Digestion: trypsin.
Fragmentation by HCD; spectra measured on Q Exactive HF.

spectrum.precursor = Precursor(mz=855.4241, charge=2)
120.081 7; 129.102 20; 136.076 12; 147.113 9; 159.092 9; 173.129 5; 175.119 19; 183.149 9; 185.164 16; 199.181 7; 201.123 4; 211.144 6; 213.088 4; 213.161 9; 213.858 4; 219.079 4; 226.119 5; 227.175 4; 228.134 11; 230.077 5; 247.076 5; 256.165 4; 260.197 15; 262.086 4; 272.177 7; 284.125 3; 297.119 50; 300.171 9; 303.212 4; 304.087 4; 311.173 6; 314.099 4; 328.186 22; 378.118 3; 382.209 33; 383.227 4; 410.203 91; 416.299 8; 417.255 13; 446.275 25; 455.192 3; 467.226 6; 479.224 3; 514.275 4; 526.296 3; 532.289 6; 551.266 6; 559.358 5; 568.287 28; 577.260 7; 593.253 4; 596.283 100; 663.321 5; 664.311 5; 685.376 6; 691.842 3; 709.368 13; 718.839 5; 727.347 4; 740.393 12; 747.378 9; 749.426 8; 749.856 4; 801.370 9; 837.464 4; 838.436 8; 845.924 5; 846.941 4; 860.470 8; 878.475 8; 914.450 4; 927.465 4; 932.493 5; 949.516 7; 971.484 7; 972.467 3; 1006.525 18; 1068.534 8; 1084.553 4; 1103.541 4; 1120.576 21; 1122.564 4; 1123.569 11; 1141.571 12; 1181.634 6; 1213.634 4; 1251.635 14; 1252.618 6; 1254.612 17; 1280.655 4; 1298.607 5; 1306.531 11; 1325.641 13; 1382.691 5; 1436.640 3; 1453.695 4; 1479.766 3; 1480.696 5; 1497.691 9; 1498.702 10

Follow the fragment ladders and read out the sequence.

Precursor: m/z 855.4241; charge: 2+; neutral mass: 1708.834 Da.

With water plus a proton (19.018) as the starting point, the y ladder from the C-terminus reads:
y1 175.119: +156.101 = R
y2 303.212: +128.093 = K
y3 416.299: +113.087 = L/I
y? 749.426: +333.127 = a gap that could be M(+15.99) + W
y? 878.475: +129.049 = E
y? 949.516: +71.041 = A
y? 1006.525: +57.009 = G
y? 1120.576: +114.051 = N
y? 1251.635: +131.059 = M
y? 1497.691: +246.056 = a gap that could be D + M
Delta mass, final y ion to intact peptide (MH+): 212.15 = a gap that could be L/I + V

b series | from N-terminus | start H+ (1.007):
b2 213.161: +212.154 = a gap that could be L/I + V
b3 328.186: +115.025 = D

b 328.186 plus y 1251.635 differs from the neutral mass plus two protons by 131.03 = M

Putting the steps together: {212.154}DMMNGAE{333.127}LKR. This is not a full sequence. Each L may be isoleucine.

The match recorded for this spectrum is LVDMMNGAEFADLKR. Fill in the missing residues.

- LV: calculated 212.152, observed 212.154
- FAD: calculated 333.132, observed 333.127
Its calculated mass is 1708.828 Da, and the precursor gives 1708.834.

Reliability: 0.99
Peak identities:
m/z 175.119: y_1+
m/z 303.212: y_2+
m/z 416.299: y_3+
m/z 749.426: y_6+
m/z 878.475: y_7+
m/z 949.516: y_8+
m/z 1006.525: y_9+
m/z 1120.576: y_10+
m/z 1251.635: y_11+
m/z 691.842: y_12++
m/z 1497.691: y_13+
m/z 213.161: b_2+
m/z 328.186: b_3+
m/z 860.470: y_7-H2O+
m/z 932.493: y_8-NH3+
m/z 1103.541: y_10-NH3+
m/z 185.164: a_2+
m/z 120.081: imm F
m/z 1498.702: y_13+ M+1